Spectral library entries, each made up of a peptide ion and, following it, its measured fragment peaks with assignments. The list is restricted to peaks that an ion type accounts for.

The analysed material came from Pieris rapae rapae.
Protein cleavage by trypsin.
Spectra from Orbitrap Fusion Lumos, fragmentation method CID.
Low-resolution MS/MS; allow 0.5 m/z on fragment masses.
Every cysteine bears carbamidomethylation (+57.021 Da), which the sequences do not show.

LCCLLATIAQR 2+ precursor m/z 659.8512
{274.07, 24} = b2
{303.03, 19} = y2
{357.09, 21} = y3-NH3
{374.15, 84} = y3
{434.05, 36} = b3
{487.21, 62} = y4
{547.09, 79} = b4
{588.25, 100} = y5
{603.34, 59} = y10 2+
{731.23, 76} = b6
{732.24, 19} = b6 13C
{772.34, 67} = y7
{832.23, 34} = b7
{885.41, 26} = y8
{1045.50, 86} = y9
{1046.45, 48} = y9 13C
Certainty: 99%

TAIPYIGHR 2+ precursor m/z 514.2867
{173.11, 12} = b2
{286.10, 17} = b3
{369.19, 46} = y3
{370.13, 6} = y3 13C
{371.75, 70} = y6 2+
{428.17, 27} = y7 2+
{482.20, 8} = y4
{505.37, 11} = prec-H2O 2+
{659.20, 4} = b6
{742.29, 100} = y6
{743.29, 40} = y6 13C
{855.46, 3} = y7
Certainty: 95%

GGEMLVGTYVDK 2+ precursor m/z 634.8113
{262.11, 13} = y2
{460.10, 9} = a5
{488.17, 16} = b5
{524.10, 13} = y4
{587.27, 69} = b6
{588.21, 19} = b6 13C
{625.21, 56} = y5
{625.86, 100} = prec-H2O 2+
{664.26, 9} = y6-H2O
{682.22, 72} = y6
{683.22, 15} = y6 13C
{781.27, 31} = y7
{782.41, 16} = y7 13C
{894.38, 14} = y8
{908.24, 8} = b9
{1025.44, 17} = y9
Certainty: 99%